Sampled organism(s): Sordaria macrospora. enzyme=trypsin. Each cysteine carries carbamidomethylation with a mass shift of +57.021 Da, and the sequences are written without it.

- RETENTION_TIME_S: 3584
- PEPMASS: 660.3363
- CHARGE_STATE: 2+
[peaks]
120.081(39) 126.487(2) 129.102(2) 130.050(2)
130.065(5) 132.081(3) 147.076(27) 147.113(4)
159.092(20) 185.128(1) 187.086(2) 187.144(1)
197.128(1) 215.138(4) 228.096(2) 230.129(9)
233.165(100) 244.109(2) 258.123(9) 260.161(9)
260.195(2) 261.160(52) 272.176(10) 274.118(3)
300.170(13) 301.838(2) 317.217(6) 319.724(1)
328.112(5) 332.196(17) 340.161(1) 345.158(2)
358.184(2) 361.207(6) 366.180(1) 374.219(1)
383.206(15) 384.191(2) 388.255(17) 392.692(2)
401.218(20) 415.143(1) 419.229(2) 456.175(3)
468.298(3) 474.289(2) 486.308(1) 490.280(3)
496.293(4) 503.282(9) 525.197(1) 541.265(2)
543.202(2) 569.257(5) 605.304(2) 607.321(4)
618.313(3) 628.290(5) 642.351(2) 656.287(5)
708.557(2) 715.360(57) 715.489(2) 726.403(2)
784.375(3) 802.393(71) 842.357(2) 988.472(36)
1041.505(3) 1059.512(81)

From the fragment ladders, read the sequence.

The precursor m/z of 660.3363 at charge 2+ translates to a neutral mass of 1318.658 Da.

y ions, from the C-terminus, starting at water plus a proton (19.018):
y1 147.113: +128.095 = K
y2 260.195: +113.082 = L/I
y3 317.217: +57.022 = G
y4 388.255: +71.038 = A
y5 503.282: +115.027 = D
y6 618.313: +115.031 = D
y7 715.360: +97.047 = P
y8 802.393: +87.033 = S
y9 988.472: +186.079 = W
y10 1059.512: +71.040 = A
Last y -> MH+ (whole peptide): 260.15 = a mass that would fit F + L/I

b ions in order from the N-terminus, measured from a proton (1.007):
b2 261.160: +260.153 = a mass that would fit F + L/I
b3 332.196: +71.036 = A
b5 605.304: +273.108 = a mass that would fit C(+57.02) + L/I, or S + W

Reading, N- to C-terminus: [260.153]AWSPDDAGLK (unresolved stretches are given as masses). L is written for L/I.

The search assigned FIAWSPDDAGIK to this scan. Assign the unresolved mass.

The gap of 260.153 is FI, calculated 260.152.
Its calculated mass is 1318.656 Da, and the precursor gives 1318.658.

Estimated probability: 99%
Peak identities:
120.081 → imm F
129.102 → y1-H2O
147.113 → y1
159.092 → imm W
185.128 → internal IA
230.129 → internal AW-CO
233.165 → a2
258.123 → internal AW
260.195 → y2
261.160 → b2
274.118 → internal WS
317.217 → y3
328.112 → internal PDD
332.196 → b3
345.158 → internal AWS
358.184 → y7^2+
388.255 → y4
392.692 → y8-H2O^2+
415.143 → internal SPDD
456.175 → internal PDDAG
503.282 → y5
569.257 → internal PDDAGI
605.304 → b5
618.313 → y6
715.360 → y7
784.375 → y8-H2O
802.393 → y8
988.472 → y9
1041.505 → y10-H2O
1059.512 → y10